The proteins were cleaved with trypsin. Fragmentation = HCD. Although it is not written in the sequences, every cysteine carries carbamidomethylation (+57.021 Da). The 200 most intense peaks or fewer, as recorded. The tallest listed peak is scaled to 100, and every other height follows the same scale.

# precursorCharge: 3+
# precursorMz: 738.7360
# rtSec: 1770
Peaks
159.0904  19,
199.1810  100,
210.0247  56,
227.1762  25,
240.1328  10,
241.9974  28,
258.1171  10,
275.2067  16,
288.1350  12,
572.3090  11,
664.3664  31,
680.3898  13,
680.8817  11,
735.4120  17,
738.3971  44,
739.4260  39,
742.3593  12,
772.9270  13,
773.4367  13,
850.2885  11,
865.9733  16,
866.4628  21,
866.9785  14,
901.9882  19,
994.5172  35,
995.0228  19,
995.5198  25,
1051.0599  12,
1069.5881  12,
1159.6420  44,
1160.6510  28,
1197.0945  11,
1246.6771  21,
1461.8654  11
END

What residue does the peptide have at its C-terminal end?
K = lysine.

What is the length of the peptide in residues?
It has 20 residues.

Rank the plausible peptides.
* LIGEAWGQLSPAQKAPYEKK: high

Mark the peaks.
immonium W 159.0904
a2 199.1810
b2 227.1762
y2 275.2067
y5 664.3664
y12^2 680.3898
y6 735.4120
y14^2 772.9270
y15^2 865.9733
y18^2 994.5172
y18^2 isotope 995.0228
y18^2 2nd isotope 995.5198
y19^2 1051.0599
y10 1159.6420
y10 isotope 1160.6510
y11 1246.6771

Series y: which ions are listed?
y2, y5, y6, y10, y11, y12, y14, y15, y18 and y19.

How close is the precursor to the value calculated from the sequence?
Since the calculated m/z is 738.7354, the error works out to +0.8 ppm.

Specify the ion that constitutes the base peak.
m/z 199.1810 is identified as a2, representing the first 2 residues (LI), charge 1+, minus CO.

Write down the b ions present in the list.
b2.